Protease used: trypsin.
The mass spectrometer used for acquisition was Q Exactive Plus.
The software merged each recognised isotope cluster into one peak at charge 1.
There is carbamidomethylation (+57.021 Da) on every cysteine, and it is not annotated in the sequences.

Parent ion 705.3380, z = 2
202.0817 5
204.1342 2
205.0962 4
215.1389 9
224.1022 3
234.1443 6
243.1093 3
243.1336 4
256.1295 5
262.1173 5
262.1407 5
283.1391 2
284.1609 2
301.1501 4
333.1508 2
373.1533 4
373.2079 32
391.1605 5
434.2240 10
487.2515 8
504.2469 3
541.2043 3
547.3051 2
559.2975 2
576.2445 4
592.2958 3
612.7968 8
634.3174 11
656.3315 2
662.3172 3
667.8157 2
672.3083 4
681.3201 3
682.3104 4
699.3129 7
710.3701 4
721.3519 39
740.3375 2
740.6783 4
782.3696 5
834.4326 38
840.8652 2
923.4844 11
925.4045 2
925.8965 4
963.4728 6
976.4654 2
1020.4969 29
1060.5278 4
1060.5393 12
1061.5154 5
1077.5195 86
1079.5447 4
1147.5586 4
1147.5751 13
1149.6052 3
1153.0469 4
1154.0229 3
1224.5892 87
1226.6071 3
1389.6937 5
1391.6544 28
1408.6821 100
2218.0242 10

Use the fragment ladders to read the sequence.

The 2+ precursor at m/z 705.3380 corresponds to a neutral mass of 1408.661 Da.

y ladder as read from the C-terminus, with water plus a proton (19.018) as the base:
y? 373.2079: +354.1901 = a stretch that the mass alone does not identify
y? 487.2515: +114.0436 = N
y? 634.3174: +147.0659 = F
y? 721.3519: +87.0345 = S
y? 834.4326: +113.0807 = L/I
y? 963.4728: +129.0402 = E
y? 1020.4969: +57.0241 = G
y? 1077.5195: +57.0226 = G
y? 1224.5892: +147.0697 = F
Last y ion to whole peptide (MH+): 185.08 = a mass that would fit A + N, or G + Q

Starting from a proton (1.007), the b series reads from the N-terminus:
b? 333.1508: +332.1435 = a stretch that the mass alone does not identify
b? 576.2445: +243.0937 = a mass that would fit D + Q, or E + N, or G + W

These singly charged ions give only part of the sequence: [gap 185.08]FGGELSFN[gap 354.1901]. Read L as L or I.

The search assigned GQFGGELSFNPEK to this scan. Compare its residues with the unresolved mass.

- GQ: calculated 185.080, observed 185.08
- PEK: calculated 354.190, observed 354.1901
The peptide's calculated mass is 1408.662 Da.

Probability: 99%
Annotated peaks:
205.0962: internal FG
215.1389: internal EL-CO
243.1336: internal EL
262.1173: internal FN
333.1508: b3
373.1533: b4-NH3
373.2079: y3
391.1605: internal FGGE
487.2515: y4
576.2445: b6
612.7968: y11²⁺
634.3174: y5
667.8157: y12-H2O²⁺
721.3519: y6
834.4326: y7
963.4728: y8
1020.4969: y9
1077.5195: y10
1224.5892: y11